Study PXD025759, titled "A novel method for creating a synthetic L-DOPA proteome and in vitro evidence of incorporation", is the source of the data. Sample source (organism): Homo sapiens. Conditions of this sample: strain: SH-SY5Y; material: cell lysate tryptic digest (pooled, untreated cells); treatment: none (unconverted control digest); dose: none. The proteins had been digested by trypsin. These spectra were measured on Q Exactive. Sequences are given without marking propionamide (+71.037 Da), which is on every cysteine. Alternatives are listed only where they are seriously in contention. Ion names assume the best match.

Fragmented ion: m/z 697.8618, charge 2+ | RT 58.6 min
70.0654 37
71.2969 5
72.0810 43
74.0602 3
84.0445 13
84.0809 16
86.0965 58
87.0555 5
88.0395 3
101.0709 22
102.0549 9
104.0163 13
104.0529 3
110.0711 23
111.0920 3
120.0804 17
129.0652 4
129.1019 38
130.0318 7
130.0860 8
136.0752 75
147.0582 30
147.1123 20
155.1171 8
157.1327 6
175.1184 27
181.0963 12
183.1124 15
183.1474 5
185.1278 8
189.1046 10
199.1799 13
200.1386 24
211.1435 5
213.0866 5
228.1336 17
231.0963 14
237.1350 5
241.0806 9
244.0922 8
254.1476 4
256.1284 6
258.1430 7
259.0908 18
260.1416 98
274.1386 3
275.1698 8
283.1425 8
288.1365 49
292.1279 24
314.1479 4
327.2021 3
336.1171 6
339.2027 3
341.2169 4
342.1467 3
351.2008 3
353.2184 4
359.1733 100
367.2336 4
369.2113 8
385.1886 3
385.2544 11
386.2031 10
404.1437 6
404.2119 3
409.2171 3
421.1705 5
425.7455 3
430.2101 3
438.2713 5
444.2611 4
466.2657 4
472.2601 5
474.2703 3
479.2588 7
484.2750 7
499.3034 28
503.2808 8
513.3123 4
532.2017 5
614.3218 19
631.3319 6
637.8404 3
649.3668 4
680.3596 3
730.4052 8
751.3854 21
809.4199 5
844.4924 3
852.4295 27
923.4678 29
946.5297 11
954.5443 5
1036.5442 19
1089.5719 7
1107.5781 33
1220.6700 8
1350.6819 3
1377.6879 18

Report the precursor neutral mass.
In daltons, 1393.709, from (m/z − 1.00728) × 2.

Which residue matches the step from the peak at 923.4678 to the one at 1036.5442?
It works out to 113.0764, which fits leucine or isoleucine (L/I) (residue mass 113.0841).

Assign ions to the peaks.
175.1184 y1
385.2544 y3
499.3034 y4
614.3218 y5
751.3854 y6
852.4295 y7
923.4678 y8
1036.5442 y9
1107.5781 y10
1220.6700 y11
288.1365 b2
359.1733 b3
472.2601 b4
1089.5719 y10-18
147.0582 a1
260.1416 a2
444.2611 a4
157.1327 int LA-28
183.1474 int PL-28
185.1278 int LA
211.1435 int PL
70.0654 immonium P
74.0602 immonium T
86.0965 immonium L/I
87.0555 immonium N
88.0395 immonium D
110.0711 immonium H

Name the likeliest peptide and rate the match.
1. CLALATHDNPLR | 99%

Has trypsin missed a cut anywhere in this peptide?
None present.